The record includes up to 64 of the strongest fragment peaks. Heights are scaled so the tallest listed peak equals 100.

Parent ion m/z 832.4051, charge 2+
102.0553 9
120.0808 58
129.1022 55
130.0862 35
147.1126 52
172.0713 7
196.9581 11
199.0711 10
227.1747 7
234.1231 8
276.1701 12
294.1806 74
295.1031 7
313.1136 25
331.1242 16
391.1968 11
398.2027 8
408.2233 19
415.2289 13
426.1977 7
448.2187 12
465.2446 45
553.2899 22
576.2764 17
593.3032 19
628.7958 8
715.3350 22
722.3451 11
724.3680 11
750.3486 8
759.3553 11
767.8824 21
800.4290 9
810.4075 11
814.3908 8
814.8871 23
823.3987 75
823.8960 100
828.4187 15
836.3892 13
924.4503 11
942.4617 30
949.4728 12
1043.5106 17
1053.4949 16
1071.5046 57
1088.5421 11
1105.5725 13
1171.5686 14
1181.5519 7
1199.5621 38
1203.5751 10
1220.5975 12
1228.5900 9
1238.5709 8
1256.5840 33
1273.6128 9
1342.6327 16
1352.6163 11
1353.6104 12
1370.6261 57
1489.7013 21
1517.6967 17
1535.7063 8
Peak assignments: 147.1126 (y1) | 294.1806 (y2) | 408.2233 (y3) | 465.2446 (y4) | 593.3032 (y5) | 722.3451 (y6) | 836.3892 (y7) | 949.4728 (y8) | 1105.5725 (y9) | 553.2899 (y9 2+) | 1220.5975 (y10) | 724.3680 (y12 2+) | 767.8824 (y13 2+) | 331.1242 (b3) | 715.3350 (b6) | 828.4187 (b7) | 942.4617 (b8) | 1071.5046 (b9) | 1199.5621 (b10) | 1256.5840 (b11) | 628.7958 (b11 2+) | 1370.6261 (b12) | 1517.6967 (b13) | 759.3553 (b13 2+) | 129.1022 (y1-H2O) | 130.0862 (y1-NH3) | 276.1701 (y2-H2O) | 391.1968 (y3-NH3) | 448.2187 (y4-NH3) | 576.2764 (y5-NH3) | 1088.5421 (y9-NH3) | 1203.5751 (y10-NH3) | 199.0711 (b2-H2O) | 313.1136 (b3-H2O) | 426.1977 (b4-H2O) | 810.4075 (b7-H2O) | 924.4503 (b8-H2O) | 1053.4949 (b9-H2O) | 1181.5519 (b10-H2O) | 1238.5709 (b11-H2O) | 1352.6163 (b12-H2O) | 1353.6104 (b12-NH3) | 750.3486 (b13-H2O 2+) | 102.0553 (a1) | 800.4290 (a7) | 1043.5106 (a9) | 1171.5686 (a10) | 1228.5900 (a11) | 1342.6327 (a12) | 1489.7013 (a13) | 823.3987 (parent-H2O 2+) | 823.8960 (parent-NH3 2+) | 172.0713 (int. GN) | 120.0808 (Imm-F)
Shortlist:
1) ESNLDRLNEQGNFK - 0.99
Chemical formula: C69H110N22O26
Precursor mass error: -0.3 ppm
Bond coverage: 13 of 13
Measured neutral mass: 1662.796 Da
Residues whose order the peaks leave open: none

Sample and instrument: The sample was obtained from Homo sapiens. Conditions of this sample: strain: HEK293; material: cells; extract: total proteome; method: SILAC labelling; fraction: 14. The digesting enzyme was trypsin. Fragmentation used: HCD.